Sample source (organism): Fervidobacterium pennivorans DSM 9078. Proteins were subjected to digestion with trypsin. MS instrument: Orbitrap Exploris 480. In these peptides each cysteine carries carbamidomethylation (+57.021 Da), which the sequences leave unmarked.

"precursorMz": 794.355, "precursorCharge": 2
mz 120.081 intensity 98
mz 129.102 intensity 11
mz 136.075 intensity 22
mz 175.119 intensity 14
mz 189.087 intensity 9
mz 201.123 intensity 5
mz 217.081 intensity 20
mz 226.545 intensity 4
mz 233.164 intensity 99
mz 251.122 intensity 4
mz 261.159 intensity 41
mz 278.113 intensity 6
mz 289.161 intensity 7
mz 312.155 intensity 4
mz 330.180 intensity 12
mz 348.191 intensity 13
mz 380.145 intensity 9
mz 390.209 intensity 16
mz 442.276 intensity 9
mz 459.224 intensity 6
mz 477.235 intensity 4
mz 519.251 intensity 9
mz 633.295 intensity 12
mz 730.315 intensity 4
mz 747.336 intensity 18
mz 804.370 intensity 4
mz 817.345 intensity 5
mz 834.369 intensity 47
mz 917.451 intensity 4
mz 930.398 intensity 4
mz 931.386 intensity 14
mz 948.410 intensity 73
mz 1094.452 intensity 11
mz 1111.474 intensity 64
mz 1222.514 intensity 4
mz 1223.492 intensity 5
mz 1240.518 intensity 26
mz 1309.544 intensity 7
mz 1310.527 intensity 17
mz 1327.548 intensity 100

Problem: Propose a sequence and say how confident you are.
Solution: FLSEYNSNNETNR
Probability: 99%
Also possible: none found

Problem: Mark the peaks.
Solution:
- y1, 175.119
- y2, 289.161
- y3, 390.209
- y4, 519.251
- y5, 633.295
- y6, 747.336
- y7, 834.369
- y8, 948.410
- y9, 1111.474
- y10, 1240.518
- y11, 1327.548
- b2, 261.159
- b3, 348.191
- b4, 477.235
- y6-NH3, 730.315
- y7-NH3, 817.345
- y8-H2O, 930.398
- y8-NH3, 931.386
- y9-NH3, 1094.452
- y10-H2O, 1222.514
- y10-NH3, 1223.492
- y11-H2O, 1309.544
- y11-NH3, 1310.527
- b3-H2O, 330.180
- b4-H2O, 459.224
- a2, 233.164
- int(SE-CO), 189.087
- int(LS), 201.123
- int(SE), 217.081
- int(YN), 278.113
- int(SEY), 380.145
- imm F, 120.081
- imm Y, 136.075

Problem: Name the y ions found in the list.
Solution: y1, y2, y3, y4, y5, y6, y7, y8, y9, y10 and y11.

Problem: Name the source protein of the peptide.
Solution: Uncharacterized protein (Ferpe_1948, H9UEQ4), residues 364 to 376.

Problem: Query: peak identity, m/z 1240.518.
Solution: The ion observed at m/z 1240.518 is y10. It represents the last 10 residues (EYNSNNETNR), charge 1+.